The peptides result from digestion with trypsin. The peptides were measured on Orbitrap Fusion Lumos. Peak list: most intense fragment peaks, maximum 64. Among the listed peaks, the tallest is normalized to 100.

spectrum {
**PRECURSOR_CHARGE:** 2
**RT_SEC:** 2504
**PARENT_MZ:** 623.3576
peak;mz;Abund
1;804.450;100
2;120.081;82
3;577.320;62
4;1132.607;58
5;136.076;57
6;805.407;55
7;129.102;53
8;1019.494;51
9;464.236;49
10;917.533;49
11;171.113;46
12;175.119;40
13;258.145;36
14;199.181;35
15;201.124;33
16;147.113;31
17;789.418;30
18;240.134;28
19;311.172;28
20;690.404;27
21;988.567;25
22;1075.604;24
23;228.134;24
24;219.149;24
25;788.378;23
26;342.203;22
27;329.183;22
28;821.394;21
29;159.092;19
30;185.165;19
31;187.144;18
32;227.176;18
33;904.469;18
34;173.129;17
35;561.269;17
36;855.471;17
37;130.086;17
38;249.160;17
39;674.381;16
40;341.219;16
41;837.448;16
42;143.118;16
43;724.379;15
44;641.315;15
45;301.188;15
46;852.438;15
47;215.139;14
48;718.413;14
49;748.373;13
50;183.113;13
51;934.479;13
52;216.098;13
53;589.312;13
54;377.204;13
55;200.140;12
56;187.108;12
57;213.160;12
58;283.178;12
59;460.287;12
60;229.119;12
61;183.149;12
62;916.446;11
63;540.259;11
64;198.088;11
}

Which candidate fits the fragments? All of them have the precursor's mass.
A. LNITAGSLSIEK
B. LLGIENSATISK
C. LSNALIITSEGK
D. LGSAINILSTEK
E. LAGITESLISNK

Best fit: D
Matched b and y ion counts: 5 for A, 3 for B, 3 for C, 12 for D and 2 for E.

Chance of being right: 0.99
Ions assigned:
y7 804.450
y5 577.320
y1-H2O 129.102
y4 464.236
y8 917.533
b2 171.113
b3 258.145
y1 147.113
b3-H2O 240.134
b4-H2O 311.172
y6 690.404
y9 988.567
y10 1075.604
b4 329.183
y1-NH3 130.086
int INI 341.219
a2 143.118
a4 301.188
int GSA 216.098
y3 377.204
int GSA-H2O 198.088